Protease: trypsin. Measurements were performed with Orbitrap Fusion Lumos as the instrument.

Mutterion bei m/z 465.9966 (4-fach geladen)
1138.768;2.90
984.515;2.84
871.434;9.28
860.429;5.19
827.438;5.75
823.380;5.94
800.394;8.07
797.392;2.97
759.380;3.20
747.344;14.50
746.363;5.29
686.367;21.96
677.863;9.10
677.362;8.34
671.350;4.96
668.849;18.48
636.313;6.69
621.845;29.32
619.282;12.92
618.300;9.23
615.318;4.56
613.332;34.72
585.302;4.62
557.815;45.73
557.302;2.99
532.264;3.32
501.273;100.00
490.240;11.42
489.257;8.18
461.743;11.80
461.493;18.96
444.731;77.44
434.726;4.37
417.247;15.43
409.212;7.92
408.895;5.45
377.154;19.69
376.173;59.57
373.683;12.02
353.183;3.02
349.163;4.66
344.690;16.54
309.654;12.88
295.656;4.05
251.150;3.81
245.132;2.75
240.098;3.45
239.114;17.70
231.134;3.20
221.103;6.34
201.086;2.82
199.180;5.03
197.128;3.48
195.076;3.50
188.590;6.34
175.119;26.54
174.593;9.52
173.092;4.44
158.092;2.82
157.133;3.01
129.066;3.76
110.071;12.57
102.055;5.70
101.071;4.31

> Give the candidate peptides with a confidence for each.
1) [Gln->pyro-Glu]-QQHIEQLLAERDLER 0.99

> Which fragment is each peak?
{"175.119": "y1", "417.247": "y3", "344.690": "y5^2", "409.212": "y6^2", "444.731": "y7^2", "501.273": "y8^2", "557.815": "y9^2", "621.845": "y10^2", "686.367": "y11^2", "240.098": "b2", "377.154": "b3", "490.240": "b4", "619.282": "b5", "747.344": "b6", "860.429": "b7", "158.092": "y1-NH3", "671.350": "y5-NH3", "800.394": "y6-NH3", "871.434": "y7-NH3", "984.515": "y8-NH3", "613.332": "y10-NH3^2", "677.362": "y11-H2O^2", "349.163": "a3", "461.493": "precursor-H2O^4", "461.743": "precursor-NH3^4", "173.092": "internal AE-CO", "201.086": "internal AE", "251.150": "internal HI", "101.071": "immonium Q", "102.055": "immonium E", "110.071": "immonium H", "677.863": "y11-H2O^2 M+1"}

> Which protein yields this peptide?
CAP-Gly domain-containing linker protein 1 (CLIP1, P30622), residues 361 to 375; the same sequence is also encoded elsewhere (other genes: 1).

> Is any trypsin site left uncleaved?
1 found, after R11.